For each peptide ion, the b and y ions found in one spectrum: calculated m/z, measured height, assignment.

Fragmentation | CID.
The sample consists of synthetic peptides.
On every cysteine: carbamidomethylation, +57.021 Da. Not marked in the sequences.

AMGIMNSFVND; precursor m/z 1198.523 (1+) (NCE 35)
494.225(3%) = y4
504.231(4%) = b5
581.257(1%) = y5
618.274(12%) = b6
695.299(15%) = y6
705.306(15%) = b7
826.340(25%) = y7
852.374(37%) = b8
939.424(3%) = y8
951.443(100%) = b9
996.445(30%) = y9
1065.486(64%) = b10
1127.486(3%) = y10

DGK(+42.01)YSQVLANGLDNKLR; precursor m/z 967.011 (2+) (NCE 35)
343.161(17%) = b3
416.298(5%) = y3
467.237(2%) = b8^2
500.780(2%) = y9^2
506.225(6%) = b4
530.341(31%) = y4
557.322(4%) = y10^2
559.777(3%) = b10^2
588.288(1%) = b11^2
593.257(5%) = b5
644.830(2%) = b12^2
645.368(15%) = y5
670.886(6%) = y12^2
702.344(4%) = b13^2
714.402(11%) = y13^2
721.315(11%) = b6
758.452(7%) = y6
759.365(7%) = b14^2
795.934(13%) = y14^2
815.473(24%) = y7
820.384(19%) = b7
823.413(3%) = b15^2
879.955(4%) = b16^2
880.986(14%) = y15^2
909.497(100%) = y16^2
929.516(42%) = y8
933.468(27%) = b8
1000.553(63%) = y9
1004.505(8%) = b9
1113.637(61%) = y10
1118.548(7%) = b10
1175.569(7%) = b11
1212.706(24%) = y11
1288.653(4%) = b12
1340.765(12%) = y12
1403.680(5%) = b13
1427.797(27%) = y13
1590.860(8%) = y14
1645.818(2%) = b15
1758.902(9%) = b16

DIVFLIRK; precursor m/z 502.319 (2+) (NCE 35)
147.113(2%) = y1
229.118(39%) = b2
303.214(8%) = y2
328.187(19%) = b3
338.729(9%) = y5^2
388.263(59%) = y6^2
416.298(27%) = y3
429.266(3%) = b7^2
444.805(16%) = y7^2
475.255(49%) = b4
529.382(45%) = y4
588.339(8%) = b5
676.450(100%) = y5
701.423(2%) = b6
775.519(48%) = y6
857.524(12%) = b7

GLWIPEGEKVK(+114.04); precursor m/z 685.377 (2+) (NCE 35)
261.156(3%) = y1
357.192(31%) = b3
360.224(1%) = y2
450.743(6%) = y7^2
470.276(17%) = b4
488.319(2%) = y3
507.285(4%) = y8^2
600.325(4%) = y9^2
656.867(1%) = y10^2
674.383(2%) = y5
803.426(1%) = y6
882.436(3%) = b8
900.479(100%) = y7
1013.563(5%) = y8
1109.599(4%) = b10

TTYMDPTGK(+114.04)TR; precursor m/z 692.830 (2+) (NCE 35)
276.167(6%) = y2
366.166(12%) = b3
387.217(7%) = y6^2
444.730(8%) = y7^2
497.206(5%) = b4
510.251(5%) = y8^2
518.305(4%) = y3
555.250(16%) = b9^2
575.326(8%) = y4
591.782(59%) = y9^2
605.774(2%) = b10^2
612.233(34%) = b5
642.306(9%) = y10^2
676.374(15%) = y5
773.426(100%) = y6
810.334(3%) = b7
867.355(1%) = b8
888.453(46%) = y7
1019.494(23%) = y8
1109.493(6%) = b9
1182.557(7%) = y9
1210.541(3%) = b10

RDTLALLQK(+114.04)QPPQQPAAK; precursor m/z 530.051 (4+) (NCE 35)
243.637(2%) = b4^2
279.156(1%) = b5^2
321.682(1%) = y6^2
335.698(13%) = b6^2
370.208(2%) = y7^2
373.183(2%) = b3
385.228(2%) = b9^3
386.240(10%) = y4
392.240(33%) = b7^2
418.735(100%) = y8^2
427.914(10%) = b10^3
445.577(7%) = y11^3
456.269(6%) = b8^2
460.265(3%) = b11^3
482.764(19%) = y9^2
486.267(10%) = b4
492.616(4%) = b12^3
514.298(8%) = y5
520.967(16%) = y13^3
544.646(2%) = y14^3
557.304(28%) = b5
577.338(6%) = b9^2
577.988(6%) = b14^3
603.833(43%) = y10^2
634.018(3%) = b16^3
641.367(50%) = b10^2
642.357(51%) = y6
657.697(2%) = b17^3
667.862(76%) = y11^2
670.388(51%) = b6
689.894(1%) = b11^2
724.404(17%) = y12^2
738.420(1%) = b12^2
739.410(10%) = y7
780.946(7%) = y13^2
783.472(12%) = b7
802.449(1%) = b13^2
816.465(2%) = y14^2
836.462(9%) = y8
866.479(2%) = b14^2
911.531(6%) = b8

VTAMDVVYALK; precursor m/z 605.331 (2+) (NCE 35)
201.123(14%) = b2
260.197(4%) = y2
272.160(4%) = b3
331.234(9%) = y3
403.201(8%) = b4
469.754(2%) = y8^2
494.297(29%) = y4
505.273(12%) = y9^2
518.228(9%) = b5
555.797(13%) = y10^2
593.366(19%) = y5
617.296(6%) = b6
692.434(17%) = y6
716.365(12%) = b7
807.461(48%) = y7
879.428(4%) = b8
938.502(36%) = y8
950.465(6%) = b9
1009.539(100%) = y9
1063.549(10%) = b10
1110.586(10%) = y10

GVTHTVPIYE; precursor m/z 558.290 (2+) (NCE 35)
311.124(60%) = y2
403.232(3%) = b8^2
424.208(2%) = y3
484.764(81%) = b9^2
496.251(1%) = b5
521.261(95%) = y4
529.779(2%) = y9^2
595.320(85%) = b6
620.329(1%) = y5
692.373(3%) = b7
805.457(100%) = b8
959.483(1%) = y8
968.520(56%) = b9

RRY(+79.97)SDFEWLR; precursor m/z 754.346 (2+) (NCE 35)
288.203(4%) = y2
313.210(4%) = b2
375.700(1%) = y5^2
379.653(2%) = b5^2
433.214(4%) = y6^2
453.187(2%) = b6^2
474.282(100%) = y3
476.730(8%) = y7^2
517.708(2%) = b7^2
556.239(4%) = b3
598.245(7%) = y8^2
603.325(7%) = y4
610.748(22%) = b8^2
643.271(19%) = b4
667.290(32%) = b9^2
676.295(28%) = y9^2
750.393(15%) = y5
758.298(6%) = b5
865.420(15%) = y6
905.367(9%) = b6
952.452(12%) = y7
1034.409(49%) = b7
1195.482(6%) = y8
1220.488(9%) = b8
1333.573(32%) = b9
1351.583(6%) = y9

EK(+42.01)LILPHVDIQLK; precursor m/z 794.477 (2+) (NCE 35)
260.197(1%) = y2
300.155(4%) = b2
388.255(1%) = y3
413.239(13%) = b3
426.751(1%) = y7^2
475.277(2%) = y8^2
501.340(7%) = y4
526.324(13%) = b4
531.819(2%) = y9^2
588.361(2%) = y10^2
616.366(5%) = y5
639.408(12%) = b5
644.903(5%) = y11^2
664.882(2%) = b11^2
715.435(2%) = y6
721.424(3%) = b12^2
729.956(5%) = y12^2
852.494(3%) = y7
873.519(1%) = b7
949.547(100%) = y8
972.588(3%) = b8
1062.631(36%) = y9
1087.615(6%) = b9
1175.715(16%) = y10
1200.699(2%) = b10
1288.799(9%) = y11
1328.757(2%) = b11
1441.841(3%) = b12

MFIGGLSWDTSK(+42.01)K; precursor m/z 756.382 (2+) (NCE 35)
279.116(22%) = b2
317.218(8%) = y2
392.200(16%) = b3
404.250(8%) = y3
449.222(8%) = b4
505.298(20%) = y4
506.243(15%) = b5
532.275(1%) = y9^2
560.785(4%) = y10^2
617.327(88%) = y11^2
619.327(38%) = b6
620.325(35%) = y5
683.329(7%) = b12^2
690.862(8%) = y12^2
706.359(16%) = b7
806.404(34%) = y6
892.439(5%) = b8
893.436(100%) = y7
1006.520(16%) = y8
1007.466(20%) = b9
1063.542(22%) = y9
1108.513(10%) = b10
1120.563(73%) = y10
1195.545(3%) = b11
1233.647(22%) = y11
1365.651(12%) = b12
1380.716(1%) = y12